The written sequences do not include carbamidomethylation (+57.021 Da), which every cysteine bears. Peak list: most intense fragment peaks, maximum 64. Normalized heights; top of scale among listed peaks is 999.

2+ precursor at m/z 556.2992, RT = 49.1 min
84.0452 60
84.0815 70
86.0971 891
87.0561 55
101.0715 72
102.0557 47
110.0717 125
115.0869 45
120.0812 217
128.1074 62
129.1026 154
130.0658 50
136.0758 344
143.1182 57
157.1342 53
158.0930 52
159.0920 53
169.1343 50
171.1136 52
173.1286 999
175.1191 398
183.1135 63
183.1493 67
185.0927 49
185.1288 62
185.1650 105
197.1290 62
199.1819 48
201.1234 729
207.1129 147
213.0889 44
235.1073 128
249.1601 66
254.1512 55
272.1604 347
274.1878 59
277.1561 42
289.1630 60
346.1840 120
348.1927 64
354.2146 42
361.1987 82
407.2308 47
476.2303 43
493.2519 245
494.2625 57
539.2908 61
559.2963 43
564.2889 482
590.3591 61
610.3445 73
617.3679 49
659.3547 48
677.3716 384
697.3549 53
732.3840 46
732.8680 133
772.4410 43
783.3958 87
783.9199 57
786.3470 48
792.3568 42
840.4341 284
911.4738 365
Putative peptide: SLAYLAFGNR
Confidence: 0.99
Calculated mass: 1110.5822 Da | Bonds covered: 8 of 9 | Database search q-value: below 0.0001 | Source protein: Glucosyl-3-phosphoglycerate synthase (FRAAL6429, Q0RBX8) | Protein positions: 128-137 | Taxon: Frankia alni
Fragment matches: y1 at 175.1191; y2 at 289.1630; y3 at 346.1840; y4 at 493.2519; y5 at 564.2889; y6 at 677.3716; y7 at 840.4341; y8 at 911.4738; b2 at 201.1234; b3 at 272.1604; y1-17 at 158.0930; y4-17 at 476.2303; b2-18 at 183.1135; b3-18 at 254.1512; a2 at 173.1286; internal LA-28 at 157.1342; internal LA at 185.1288; internal AY-28 at 207.1129; internal AY at 235.1073; internal YL-28 at 249.1601; internal YL at 277.1561; internal LAY at 348.1927; L/I immonium at 86.0971; N immonium at 87.0561; F immonium at 120.0812; Y immonium at 136.0758

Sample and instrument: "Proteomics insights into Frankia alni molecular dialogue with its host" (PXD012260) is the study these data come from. Sample organism: Frankia alni ACN14a. Conditions of this sample: strain: ACN14a. The digesting enzyme was trypsin. Spectrometer: Q Exactive.